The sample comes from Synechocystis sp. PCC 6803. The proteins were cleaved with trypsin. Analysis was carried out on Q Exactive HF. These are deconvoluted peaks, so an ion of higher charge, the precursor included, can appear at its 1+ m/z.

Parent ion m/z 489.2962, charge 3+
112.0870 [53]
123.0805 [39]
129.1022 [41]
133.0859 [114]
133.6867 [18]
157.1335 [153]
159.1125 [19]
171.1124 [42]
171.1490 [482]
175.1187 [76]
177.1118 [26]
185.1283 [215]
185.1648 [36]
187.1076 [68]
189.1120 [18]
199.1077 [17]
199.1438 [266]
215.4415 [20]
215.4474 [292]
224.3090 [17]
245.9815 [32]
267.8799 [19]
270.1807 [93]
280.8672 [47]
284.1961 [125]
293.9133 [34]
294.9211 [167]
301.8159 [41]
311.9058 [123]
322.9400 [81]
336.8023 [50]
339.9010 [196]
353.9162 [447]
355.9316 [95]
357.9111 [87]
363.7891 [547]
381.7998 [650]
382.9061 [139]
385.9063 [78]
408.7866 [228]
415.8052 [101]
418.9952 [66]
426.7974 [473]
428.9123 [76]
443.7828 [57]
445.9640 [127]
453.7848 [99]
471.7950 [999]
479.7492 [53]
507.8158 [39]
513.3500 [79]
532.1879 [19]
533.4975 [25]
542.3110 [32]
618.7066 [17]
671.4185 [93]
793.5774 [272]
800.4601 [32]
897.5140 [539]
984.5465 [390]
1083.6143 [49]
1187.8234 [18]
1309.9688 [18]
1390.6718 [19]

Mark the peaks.
ion	m/z
Imm-R-NH3	112.0870
a(2)+	171.1490
y(1)+	175.1187
b(2)+	199.1438
b(3)+	270.1807
int VAI	284.1961
y(4)+	513.3500
y(10)++	542.3110
y(6)+	671.4185
y(7)+	800.4601
y(8)+	897.5140
y(9)+	984.5465
y(10)+	1083.6143

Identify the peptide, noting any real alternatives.
VVAIVSPESAPIKR, probability 99%

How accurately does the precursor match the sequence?
The error is +0.2 ppm relative to the theoretical m/z of 489.2961.

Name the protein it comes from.
Putative regulatory protein ssl2874 (ssl2874, P74607), residues 19 to 32.

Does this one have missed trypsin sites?
Number missed: 1, directly after K13.